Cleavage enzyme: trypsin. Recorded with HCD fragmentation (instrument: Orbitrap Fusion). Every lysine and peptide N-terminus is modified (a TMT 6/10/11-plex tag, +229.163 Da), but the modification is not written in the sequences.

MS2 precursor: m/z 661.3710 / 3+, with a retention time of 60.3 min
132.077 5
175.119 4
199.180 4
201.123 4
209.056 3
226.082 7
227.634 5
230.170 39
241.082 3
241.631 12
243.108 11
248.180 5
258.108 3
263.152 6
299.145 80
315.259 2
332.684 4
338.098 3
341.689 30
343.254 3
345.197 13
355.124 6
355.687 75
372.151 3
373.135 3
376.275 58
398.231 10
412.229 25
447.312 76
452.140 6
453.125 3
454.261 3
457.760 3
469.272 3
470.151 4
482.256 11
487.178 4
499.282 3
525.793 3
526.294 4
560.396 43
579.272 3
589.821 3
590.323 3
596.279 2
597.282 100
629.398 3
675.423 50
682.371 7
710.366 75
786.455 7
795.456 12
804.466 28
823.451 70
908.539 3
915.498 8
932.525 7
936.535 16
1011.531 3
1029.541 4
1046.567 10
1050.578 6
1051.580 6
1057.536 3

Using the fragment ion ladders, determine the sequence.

The precursor has m/z 661.3710 and charge 3+, which gives a neutral mass of 1981.091 Da.

Starting from water plus a proton (19.018), the y series reads from the C-terminus:
y1 376.275: +357.257 = K(+229.16)
y2 447.312: +71.037 = A
y3 560.396: +113.084 = L/I
y4 675.423: +115.027 = D
y5 804.466: +129.043 = E
y6 932.525: +128.059 = Q
y7 1046.567: +114.042 = N
From the final y ion to the whole peptide (MH+): 935.53 = residues not identified by this step

The b ions, taken from the N-terminus, build up from a proton (1.007):
b1 345.197: +344.190 = D with the terminal +229.16
b2 482.256: +137.059 = H
b3 597.282: +115.026 = D
b4 710.366: +113.084 = L/I
b5 823.451: +113.085 = L/I
b6 936.535: +113.084 = L/I
b7 1050.578: +114.043 = N

Match: DHDLLINQEDLAK, calculated mass 1981.089 Da. The masses do not tell L from I, so that choice is not read from the ladders.

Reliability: 99%
Annotation:
m/z 230.170: whole tag
m/z 241.631: b2 2+
m/z 243.108: int(NQ)
m/z 258.108: int(QE)
m/z 299.145: b3 2+
m/z 345.197: b1
m/z 355.124: int(QED-H2O)
m/z 355.687: b4 2+
m/z 372.151: int(NQE)
m/z 373.135: int(QED)
m/z 376.275: y1
m/z 412.229: b5 2+
m/z 447.312: y2
m/z 454.261: a2
m/z 457.760: y6-H2O 2+
m/z 482.256: b2
m/z 487.178: int(NQED)
m/z 525.793: b7 2+
m/z 526.294: b7 2+ M+1
m/z 560.396: y3
m/z 579.272: b3-H2O
m/z 589.821: b8 2+
m/z 590.323: b8 2+ M+1
m/z 597.282: b3
m/z 675.423: y4
m/z 682.371: a4
m/z 710.366: b4
m/z 786.455: y5-H2O
m/z 795.456: a5
m/z 804.466: y5
m/z 823.451: b5
m/z 908.539: a6
m/z 915.498: y6-NH3
m/z 932.525: y6
m/z 936.535: b6
m/z 1029.541: y7-NH3
m/z 1046.567: y7
m/z 1050.578: b7
m/z 1051.580: b7 M+1